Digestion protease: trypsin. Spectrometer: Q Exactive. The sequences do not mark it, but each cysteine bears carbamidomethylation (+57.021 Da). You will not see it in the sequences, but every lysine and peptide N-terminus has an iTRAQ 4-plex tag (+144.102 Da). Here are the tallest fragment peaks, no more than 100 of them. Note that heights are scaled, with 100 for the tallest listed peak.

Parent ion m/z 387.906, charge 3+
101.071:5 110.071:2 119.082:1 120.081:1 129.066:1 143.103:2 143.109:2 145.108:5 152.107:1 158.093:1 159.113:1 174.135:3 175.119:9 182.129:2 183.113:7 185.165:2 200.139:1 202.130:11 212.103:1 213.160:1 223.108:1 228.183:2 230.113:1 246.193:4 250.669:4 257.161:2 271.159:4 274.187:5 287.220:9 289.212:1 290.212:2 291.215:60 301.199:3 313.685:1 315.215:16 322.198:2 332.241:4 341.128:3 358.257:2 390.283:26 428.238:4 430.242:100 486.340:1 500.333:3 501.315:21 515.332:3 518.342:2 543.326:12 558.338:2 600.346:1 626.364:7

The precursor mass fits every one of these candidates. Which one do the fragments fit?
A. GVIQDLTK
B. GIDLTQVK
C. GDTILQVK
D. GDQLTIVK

It's B: GIDLTQVK. Ion matches (b and y): 3 for A, 7 for B, 4 for C and 3 for D.

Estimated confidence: 99%
What each peak is: 291.215: y(1) | 390.283: y(2) | 518.342: y(3) | 202.130: b(1) | 315.215: b(2) | 430.242: b(3) | 543.326: b(4) | 274.187: y(1)-NH3 | 500.333: y(3)-H2O | 501.315: y(3)-NH3 | 626.364: b(5)-H2O | 174.135: a(1) | 287.220: a(2) | 515.332: a(4) | 212.103: internal TQ-H2O | 230.113: internal TQ | 101.071: imm. Q | 145.108: intact tag